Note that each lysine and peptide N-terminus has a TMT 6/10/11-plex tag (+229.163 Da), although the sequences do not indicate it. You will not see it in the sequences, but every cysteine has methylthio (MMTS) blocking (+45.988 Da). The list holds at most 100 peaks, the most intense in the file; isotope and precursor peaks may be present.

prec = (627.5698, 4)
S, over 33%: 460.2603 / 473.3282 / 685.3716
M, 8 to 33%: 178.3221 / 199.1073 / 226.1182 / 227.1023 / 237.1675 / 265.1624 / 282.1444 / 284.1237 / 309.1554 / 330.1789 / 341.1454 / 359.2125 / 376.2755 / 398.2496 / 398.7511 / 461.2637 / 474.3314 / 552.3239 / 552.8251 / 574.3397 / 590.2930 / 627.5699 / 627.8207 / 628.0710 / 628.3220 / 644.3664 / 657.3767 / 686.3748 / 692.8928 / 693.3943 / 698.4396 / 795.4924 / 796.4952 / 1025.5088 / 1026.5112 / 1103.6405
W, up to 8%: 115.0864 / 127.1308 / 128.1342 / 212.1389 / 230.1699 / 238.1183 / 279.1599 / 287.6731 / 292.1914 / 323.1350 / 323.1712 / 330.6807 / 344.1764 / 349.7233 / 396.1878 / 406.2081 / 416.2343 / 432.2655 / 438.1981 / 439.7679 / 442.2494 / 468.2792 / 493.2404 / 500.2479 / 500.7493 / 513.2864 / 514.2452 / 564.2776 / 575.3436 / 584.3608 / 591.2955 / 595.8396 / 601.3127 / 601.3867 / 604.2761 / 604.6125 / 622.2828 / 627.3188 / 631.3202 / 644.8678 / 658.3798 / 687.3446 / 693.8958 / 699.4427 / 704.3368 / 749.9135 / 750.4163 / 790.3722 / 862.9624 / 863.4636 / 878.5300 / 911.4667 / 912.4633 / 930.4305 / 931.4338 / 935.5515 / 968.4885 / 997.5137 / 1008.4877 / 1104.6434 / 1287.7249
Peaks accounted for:
127.1308  reporter
128.1342  reporter
199.1073  internal TP
226.1182  internal PQ
227.1023  internal PE
230.1699  intact tag
237.1675  y2^2
282.1444  internal PPS
284.1237  internal PEG
309.1554  internal GGPP
323.1712  internal PQP
341.1454  internal PEGG
349.7233  y4^2
359.2125  b1
376.2755  y1
398.2496  y5^2
398.7511  y5^2 M+1
432.2655  a2
438.1981  internal PEGGP
439.7679  y6-98^2
442.2494  b2-18
460.2603  b2
461.2637  b2 M+1
468.2792  y7-98^2
473.3282  y2
474.3314  y2 M+1
552.3239  y9-98^2
552.8251  y9-98^2 M+1
584.3608  y3-17
595.8396  y10-98^2
601.3127  y9^2
601.3867  y3
627.5699  parent^4
627.8207  parent^4 M+1
628.0710  parent^4 M+2
628.3220  parent^4 M+3
644.3664  y11-98^2
644.8678  y11-98^2 M+1
657.3767  a4
658.3798  a4 M+1
685.3716  b4
686.3748  b4 M+1
692.8928  y12-98^2
693.3943  y12-98^2 M+1
693.8958  y12-98^2 M+2
698.4396  y4
699.4427  y4 M+1
749.9135  y14-98^2
750.4163  y14-98^2 M+1
795.4924  y5
796.4952  y5 M+1
862.9624  y16-98^2
863.4636  y16-98^2 M+1
878.5300  y6-98
911.4667  b6
912.4633  b6 M+1
935.5515  y7-98
968.4885  b7
997.5137  a8
1008.4877  b8-17
1025.5088  b8
1026.5112  b8 M+1
1103.6405  y9-98
1104.6434  y9-98 M+1
1287.7249  y11-98
Candidate: ETPQPEGGPPSPAGT[Phospho]PPQPK - very high
Modified residues: phosphorylation on T15 | Elemental formula: C102[13C]8H174N25[15N]2O37P | Precursor error: -0.4 ppm | Share of listed intensity explained: 81% | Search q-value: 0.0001 | From protein: Junctophilin-2 (Jph2, Q9ET78) | Measured neutral mass: 2506.250 Da | Stretches of unproven order: P3-Q4, P5-E6, P9-S11, P12-T15

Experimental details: Material from Mus musculus was analysed. The sample: strain: C57BL/6J; material: quadriceps muscle; extract: TiO2 phosphopeptide enrichment (acetyl-lysine flow-through); sex: male; mixed groups: young, aged, aged + Corylin, pooled reference. Protease used: trypsin. Acquisition instrument: Orbitrap Fusion Lumos.